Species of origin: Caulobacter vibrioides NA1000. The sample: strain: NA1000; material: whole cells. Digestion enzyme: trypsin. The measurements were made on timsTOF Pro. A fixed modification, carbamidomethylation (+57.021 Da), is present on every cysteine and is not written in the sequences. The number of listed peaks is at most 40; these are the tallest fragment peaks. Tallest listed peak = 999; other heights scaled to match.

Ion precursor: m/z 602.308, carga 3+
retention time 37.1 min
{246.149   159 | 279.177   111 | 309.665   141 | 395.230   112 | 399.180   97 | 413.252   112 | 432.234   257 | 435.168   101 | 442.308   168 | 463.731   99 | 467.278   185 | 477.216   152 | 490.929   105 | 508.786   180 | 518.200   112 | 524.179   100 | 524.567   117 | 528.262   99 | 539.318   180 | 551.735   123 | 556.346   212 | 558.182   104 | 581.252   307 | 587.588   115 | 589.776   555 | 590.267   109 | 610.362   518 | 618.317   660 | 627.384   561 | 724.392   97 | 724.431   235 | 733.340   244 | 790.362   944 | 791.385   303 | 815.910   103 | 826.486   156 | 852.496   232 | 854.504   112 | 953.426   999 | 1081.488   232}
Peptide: KVTLNAPQYGDWWAR [near certain]
Chemical formula: C84H121N23O22 | Calculated monoisotopic mass: 1803.9057 Da | Intensity explained: 70% | Cleavages seen: 10 of 14 | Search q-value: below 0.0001 | Taxon: Caulobacter vibrioides | Order not fixed by the main ion series: K1-L4, W13-A14
Peak annotations: 309.665 y4^2+, 432.234 y3, 442.308 b4, 477.216 y7^2+, 539.318 b5-NH3, 556.346 b5, 581.252 y9-NH3^2+, 589.776 y9^2+, 610.362 b6-NH3, 618.317 y4, 627.384 b6, 724.431 b7, 733.340 y5, 790.362 y6, 815.910 b14^2+, 852.496 b8, 953.426 y7, 1081.488 y8